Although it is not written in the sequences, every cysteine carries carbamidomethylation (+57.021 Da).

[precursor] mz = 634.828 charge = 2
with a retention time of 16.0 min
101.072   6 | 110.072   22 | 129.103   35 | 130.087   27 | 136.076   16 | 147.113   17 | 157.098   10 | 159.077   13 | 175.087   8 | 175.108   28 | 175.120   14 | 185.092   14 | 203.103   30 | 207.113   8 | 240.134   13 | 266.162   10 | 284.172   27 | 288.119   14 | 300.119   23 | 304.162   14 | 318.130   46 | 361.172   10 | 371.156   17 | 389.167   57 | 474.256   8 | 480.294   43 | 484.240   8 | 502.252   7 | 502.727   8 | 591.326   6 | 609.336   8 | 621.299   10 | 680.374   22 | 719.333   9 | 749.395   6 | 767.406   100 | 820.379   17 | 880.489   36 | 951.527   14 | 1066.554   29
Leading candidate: TTDAISAEPVHK (prob. 99%)
Formula: C54H89N15O20; Theoretical neutral mass: 1267.6408 Da; Intensity explained: 84%; From protein: Thiol:disulfide interchange protein DsbD (dsbD, Q7MZX2); Species: Photorhabdus laumondii; Residues whose order the peaks leave open: P9-V10
Fragment ions: H immonium 110.072 | y1-H2O 129.103 | y1-NH3 130.087 | y1 147.113 | SA internal 159.077 | a2 175.108 | b2-H2O 185.092 | b2 203.103 | y2-H2O 266.162 | y2 284.172 | TDA internal 288.119 | b3-H2O 300.119 | b3 318.130 | a4 361.172 | b4-H2O 371.156 | b4 389.167 | a5 474.256 | y4 480.294 | b5-H2O 484.240 | b5 502.252 | y5-H2O 591.326 | y5 609.336 | y6 680.374 | y7-H2O 749.395 | y7 767.406 | y8 880.489 | y9 951.527 | y10 1066.554

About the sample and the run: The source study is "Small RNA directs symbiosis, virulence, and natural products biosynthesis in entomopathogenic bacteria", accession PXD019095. The specimen is from Photorhabdus laumondii. For digestion, trypsin was used. Spectrometer: Q Exactive.